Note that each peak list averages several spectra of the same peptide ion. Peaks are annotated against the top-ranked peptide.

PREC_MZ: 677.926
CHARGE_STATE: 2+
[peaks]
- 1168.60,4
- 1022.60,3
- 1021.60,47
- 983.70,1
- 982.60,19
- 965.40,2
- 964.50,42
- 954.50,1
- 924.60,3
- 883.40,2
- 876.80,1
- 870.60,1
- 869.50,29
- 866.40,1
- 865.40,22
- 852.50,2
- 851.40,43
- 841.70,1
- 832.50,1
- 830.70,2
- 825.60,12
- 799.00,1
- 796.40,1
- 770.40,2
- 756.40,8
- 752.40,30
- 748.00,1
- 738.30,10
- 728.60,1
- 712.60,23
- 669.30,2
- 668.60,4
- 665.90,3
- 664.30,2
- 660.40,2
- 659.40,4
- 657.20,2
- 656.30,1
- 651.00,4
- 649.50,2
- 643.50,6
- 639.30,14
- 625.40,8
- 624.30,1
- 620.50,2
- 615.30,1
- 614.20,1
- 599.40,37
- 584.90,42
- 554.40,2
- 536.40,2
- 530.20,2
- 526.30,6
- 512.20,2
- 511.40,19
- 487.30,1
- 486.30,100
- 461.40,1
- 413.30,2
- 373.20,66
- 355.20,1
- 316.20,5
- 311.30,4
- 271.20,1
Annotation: 373.20 = y3 +PTR; 486.30 = y4 +I; 599.40 = y5 +L; 712.60 = y6 +L; 825.60 = y7 +L; 924.60 = y8 +V; 1021.60 = y9 +P; 511.40 = y9++; 1168.60 = y10 +F; 584.90 = y10++; 643.50 = b6; 756.40 = b7 +L; 869.50 = b8 +L; 982.60 = b9 +I; 316.20 = b3-H2O; 625.40 = b6-H2O; 738.30 = b7-H2O; 487.30 = y4 13C; 870.60 = b8 13C; 983.70 = b9 13C; 1022.60 = y9 13C
Rank 1: VSFPVLLLIPTR - secure, 99%
PTMs: none | Formula: C66H111N15O15 | Matched intensity: 66% | Bonds covered: 8 of 11 | Source protein: Probable cysteine protease atg4 (atg4, Q9P373) | Organism: Schizosaccharomyces pombe | Residues whose order the peaks leave open: V1-S2, P10-R12

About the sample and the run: Material from Schizosaccharomyces pombe was analysed. Fragmentation | CID. Fragments were measured at unit resolution, so match them within 0.5 m/z.